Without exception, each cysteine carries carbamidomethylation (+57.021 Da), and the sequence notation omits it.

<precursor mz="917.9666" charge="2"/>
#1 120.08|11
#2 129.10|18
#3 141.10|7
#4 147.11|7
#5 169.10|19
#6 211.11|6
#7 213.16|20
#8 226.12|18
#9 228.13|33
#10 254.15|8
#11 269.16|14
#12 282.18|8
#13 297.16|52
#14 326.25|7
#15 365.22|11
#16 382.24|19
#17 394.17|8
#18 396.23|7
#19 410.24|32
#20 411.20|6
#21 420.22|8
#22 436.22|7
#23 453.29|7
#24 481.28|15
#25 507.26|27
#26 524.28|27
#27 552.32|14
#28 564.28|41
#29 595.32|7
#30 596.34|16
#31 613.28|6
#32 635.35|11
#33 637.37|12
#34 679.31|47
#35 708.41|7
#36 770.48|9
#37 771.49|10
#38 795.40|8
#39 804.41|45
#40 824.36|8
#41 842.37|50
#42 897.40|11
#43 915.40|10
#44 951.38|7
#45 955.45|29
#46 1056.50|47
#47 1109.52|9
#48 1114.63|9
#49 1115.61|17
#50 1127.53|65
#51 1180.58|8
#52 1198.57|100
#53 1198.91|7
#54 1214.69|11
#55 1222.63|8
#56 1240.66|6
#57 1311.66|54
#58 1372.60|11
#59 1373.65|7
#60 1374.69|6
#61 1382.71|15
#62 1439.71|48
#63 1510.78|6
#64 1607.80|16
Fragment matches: 147.11 is y1+ +K | 420.22 is y3+ +SW | 507.26 is y4+ +S | 564.28 is y5+ +G | 679.31 is y6+ +D | 842.37 is y7+ +Y | 955.45 is y8+ +I | 1056.50 is y9+ +T | 1127.53 is y10+ +A | 1198.57 is y11+ +A | 1311.66 is y12+ +I | 1382.71 is y13+ +A | 1439.71 is y14+ +G | 1607.80 is y16+ +PA | 804.41 is y16++ | 228.13 is b2+ +LN | 396.23 is b4+ +PA | 524.28 is b6+ +GA | 637.37 is b7+ +I | 708.41 is b8+ +A | 129.10 is y1-H2O+ | 824.36 is y7-H2O+ | 1109.52 is y10-H2O+ | 1180.58 is y11-H2O+ | 795.40 is y16-H2O++ | 211.11 is b2-NH3+ | 436.22 is b5-NH3+ | 141.10 is int(PA-CO) | 169.10 is int(PA) | 226.12 is int(PAG) | 297.16 is int(PAGA) | 410.24 is int(PAGAI) | 481.28 is int(PAGAIA)
Proposed sequence: LNPAGAIAATIYDGSSWK - confident
Modifications: none
Monoisotopic mass: 1833.9261 Da
Precursor error: -4.1 ppm
Share of listed intensity explained: 74%
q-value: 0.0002
Protein match: SspA (sspA, C5H8J4)
Protein positions: 280-297
Protein's organism: Aspergillus oryzae
Precursor neutral mass: 1833.919 Da
Stretches of unproven order: L1-N2, P3-A4, S16-W17

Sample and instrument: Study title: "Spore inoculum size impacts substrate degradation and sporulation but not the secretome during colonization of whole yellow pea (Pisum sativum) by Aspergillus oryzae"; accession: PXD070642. The study covers Lathyrus oleraceus and Aspergillus oryzae RIB40. Conditions of this sample: material: aqueous extract of colonized pea; time: 7 days; medium: whole yellow pea (solid-state fermentation). Digestion of the proteins employed trypsin. The mass spectrometer used for acquisition was Orbitrap Exploris 480.